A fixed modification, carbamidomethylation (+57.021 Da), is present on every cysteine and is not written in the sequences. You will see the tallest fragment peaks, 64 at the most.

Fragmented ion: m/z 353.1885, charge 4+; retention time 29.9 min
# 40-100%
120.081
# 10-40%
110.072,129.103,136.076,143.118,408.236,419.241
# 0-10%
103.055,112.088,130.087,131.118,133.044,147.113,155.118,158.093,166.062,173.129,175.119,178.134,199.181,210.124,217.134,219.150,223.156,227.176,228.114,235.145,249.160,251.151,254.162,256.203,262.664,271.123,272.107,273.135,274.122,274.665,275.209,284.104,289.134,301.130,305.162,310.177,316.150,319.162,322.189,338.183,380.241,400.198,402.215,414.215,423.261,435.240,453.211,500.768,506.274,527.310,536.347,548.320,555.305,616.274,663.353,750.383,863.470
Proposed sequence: FVYHLSDLCKK (confidence 0.99)
Molecular formula: C65H100N16O17S | Precursor mass error: +5.4 ppm | Cleavages seen: 8 of 10 | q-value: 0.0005 | Measured neutral mass: 1408.725 Da
Peak assignments:
| m/z | ion |
|---|---|
| 147.11 | y1 |
| 275.21 | y2 |
| 435.24 | y3 |
| 548.32 | y4 |
| 274.67 | y4²⁺ |
| 663.35 | y5 |
| 750.38 | y6 |
| 863.47 | y7 |
| 500.77 | y8²⁺ |
| 129.10 | y1-H2O |
| 130.09 | y1-NH3 |
| 219.15 | a2 |
| 223.16 | internal HL-CO |
| 251.15 | internal HL |
| 273.14 | internal YH-CO |
| 274.12 | internal LC |
| 289.13 | internal CK |
| 301.13 | internal YH |
| 316.15 | internal LSD |
| 338.18 | internal HLS |
| 400.20 | internal VYH |
| 402.22 | internal LCK |
| 414.22 | internal YHL |
| 453.21 | internal HLSD |
| 110.07 | immonium H |
| 120.08 | immonium F |
| 133.04 | immonium C(cam) |
| 136.08 | immonium Y |

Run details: The analysed material came from Equus caballus. Conditions of this sample: material: synovial fluid; extract: native (no depletion). Enzyme used for proteolysis: trypsin. MS instrument: Q Exactive.